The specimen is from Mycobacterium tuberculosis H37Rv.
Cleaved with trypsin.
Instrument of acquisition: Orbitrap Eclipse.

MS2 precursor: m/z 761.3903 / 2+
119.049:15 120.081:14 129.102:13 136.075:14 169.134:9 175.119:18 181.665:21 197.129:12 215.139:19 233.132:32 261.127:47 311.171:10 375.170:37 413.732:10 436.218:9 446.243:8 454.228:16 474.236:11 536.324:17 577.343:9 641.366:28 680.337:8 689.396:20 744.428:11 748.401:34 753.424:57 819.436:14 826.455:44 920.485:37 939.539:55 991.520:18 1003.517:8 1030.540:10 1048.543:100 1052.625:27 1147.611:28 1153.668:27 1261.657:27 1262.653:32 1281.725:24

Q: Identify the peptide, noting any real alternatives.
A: M(+15.99)LNVGATAPDFTLR (confidence 99%)

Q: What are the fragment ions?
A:
ion	m/z
y1	175.119
y4	536.324
y6	748.401
y7	819.436
y8	920.485
y9	991.520
y10	1048.543
y11	1147.611
y12	1261.657
b2	261.127
b3	375.170
b4	474.236
y10-H2O	1030.540
b2-CH4SO	197.129
b3-CH4SO	311.171
a2	233.132
a4	446.243
int TL	215.139
imm F	120.081
y12 isotope	1262.653

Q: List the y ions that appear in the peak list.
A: y1, y4, y6, y7, y8, y9, y10, y11 and y12.